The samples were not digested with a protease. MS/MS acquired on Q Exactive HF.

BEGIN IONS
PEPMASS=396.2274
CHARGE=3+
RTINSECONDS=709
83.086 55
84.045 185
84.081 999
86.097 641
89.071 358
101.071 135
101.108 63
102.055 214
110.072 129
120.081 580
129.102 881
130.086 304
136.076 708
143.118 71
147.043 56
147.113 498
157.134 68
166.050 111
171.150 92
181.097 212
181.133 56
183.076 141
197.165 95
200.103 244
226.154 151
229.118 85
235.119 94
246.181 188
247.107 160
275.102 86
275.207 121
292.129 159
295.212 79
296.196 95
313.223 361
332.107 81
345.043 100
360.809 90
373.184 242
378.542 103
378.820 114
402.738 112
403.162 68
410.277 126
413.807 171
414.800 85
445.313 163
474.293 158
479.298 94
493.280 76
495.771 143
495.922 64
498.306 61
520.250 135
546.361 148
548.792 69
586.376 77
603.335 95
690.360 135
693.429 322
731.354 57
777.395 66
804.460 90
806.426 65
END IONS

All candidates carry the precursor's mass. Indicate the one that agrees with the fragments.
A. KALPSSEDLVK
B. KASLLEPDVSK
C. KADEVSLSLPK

Candidate A, KALPSSEDLVK. b and y ions matched: 8 for A, 1 for B and 1 for C.

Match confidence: high, 99%
Labelled peaks: immonium K-NH3 at 84.081; y1-H2O at 129.102; immonium L/I at 86.097; y1 at 147.113; b3 at 313.223; y1-NH3 at 130.086; immonium E at 102.055; y2 at 246.181; immonium E-H2O at 84.045; y4 at 474.293; y6 at 690.360; b4 at 410.277; b3-NH3 at 296.196; y5 at 603.335; b5-H2O at 479.298; int(SED) at 332.107; b3-H2O at 295.212; y7 at 777.395; a1 at 101.108